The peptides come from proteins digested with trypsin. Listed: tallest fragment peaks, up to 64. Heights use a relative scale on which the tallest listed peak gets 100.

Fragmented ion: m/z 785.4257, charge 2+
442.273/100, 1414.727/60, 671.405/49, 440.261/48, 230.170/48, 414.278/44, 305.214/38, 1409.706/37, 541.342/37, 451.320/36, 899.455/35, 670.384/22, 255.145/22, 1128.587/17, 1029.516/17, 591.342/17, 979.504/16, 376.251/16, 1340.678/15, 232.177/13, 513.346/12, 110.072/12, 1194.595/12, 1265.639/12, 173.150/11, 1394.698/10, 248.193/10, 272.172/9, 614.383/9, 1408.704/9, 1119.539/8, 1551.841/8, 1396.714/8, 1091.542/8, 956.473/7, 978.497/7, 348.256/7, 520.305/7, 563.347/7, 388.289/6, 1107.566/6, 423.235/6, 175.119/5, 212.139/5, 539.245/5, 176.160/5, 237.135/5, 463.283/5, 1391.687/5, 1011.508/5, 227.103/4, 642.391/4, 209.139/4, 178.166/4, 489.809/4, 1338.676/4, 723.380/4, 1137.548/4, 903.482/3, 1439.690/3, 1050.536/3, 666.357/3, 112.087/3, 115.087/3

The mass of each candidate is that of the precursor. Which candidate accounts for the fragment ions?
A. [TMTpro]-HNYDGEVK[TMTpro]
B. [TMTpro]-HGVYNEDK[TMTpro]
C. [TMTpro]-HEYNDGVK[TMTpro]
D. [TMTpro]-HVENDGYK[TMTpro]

Answer: D

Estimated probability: 0.98
Labelled peaks: 110.072 imm(H) | 305.214 whole tag | 414.278 a1 | 442.273 b1 | 451.320 y1 | 513.346 a2 | 541.342 b2 | 614.383 y2 | 642.391 a3 | 670.384 b3 | 671.405 y3 | 899.455 b5 | 956.473 b6 | 1011.508 y6-H2O | 1029.516 y6 | 1091.542 a7 | 1119.539 b7 | 1128.587 y7